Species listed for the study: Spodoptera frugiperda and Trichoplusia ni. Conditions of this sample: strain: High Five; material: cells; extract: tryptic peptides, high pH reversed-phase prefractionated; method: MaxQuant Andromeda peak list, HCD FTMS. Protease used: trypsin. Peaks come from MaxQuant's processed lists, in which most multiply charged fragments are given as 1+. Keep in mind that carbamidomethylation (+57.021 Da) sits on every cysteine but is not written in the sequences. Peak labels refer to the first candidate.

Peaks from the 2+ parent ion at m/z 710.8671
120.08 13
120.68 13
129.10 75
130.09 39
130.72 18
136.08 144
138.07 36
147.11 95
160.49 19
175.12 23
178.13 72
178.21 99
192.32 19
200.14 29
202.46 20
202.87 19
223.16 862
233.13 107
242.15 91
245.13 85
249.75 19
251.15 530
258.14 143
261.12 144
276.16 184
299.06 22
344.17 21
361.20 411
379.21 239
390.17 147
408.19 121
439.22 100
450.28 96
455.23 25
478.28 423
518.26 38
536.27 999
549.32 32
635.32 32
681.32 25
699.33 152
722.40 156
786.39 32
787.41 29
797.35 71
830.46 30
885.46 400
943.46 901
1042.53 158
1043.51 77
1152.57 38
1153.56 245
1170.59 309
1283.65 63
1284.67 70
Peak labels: 536.27 is y4, 943.46 is y7, 223.16 is a2, 251.15 is b2, 478.28 is b4, 361.20 is b3-H2O, 885.46 is b7, 1170.59 is y9, 1153.56 is y9-NH3, 379.21 is b3, 276.16 is y2, 1042.53 is y8, 722.40 is b6, 699.33 is y5, 390.17 is int(PYE), 136.08 is Y immonium, 261.12 is int(YP), 258.14 is y2-H2O, 408.19 is int(PFY), 233.13 is int(YP-CO), 439.22 is y3, 450.28 is a4, 147.11 is y1, 242.15 is int(IQ), 245.13 is int(PF), 129.10 is y1-H2O, 797.35 is int(PFYPYE), 130.09 is y1-NH3, 518.26 is y4-H2O, 1152.57 is y9-H2O, 681.32 is y5-H2O, 120.08 is F immonium
Best hit: HIQVPFYPYEK
How sure: secure
Formula: C70H97N15O17; Theoretical neutral mass: 1419.7187 Da; Precursor error: +0.7 ppm; Explained intensity: 90%; Cleavages seen: 8 of 10; Organism: Trichoplusia ni; Neutral mass: 1419.720 Da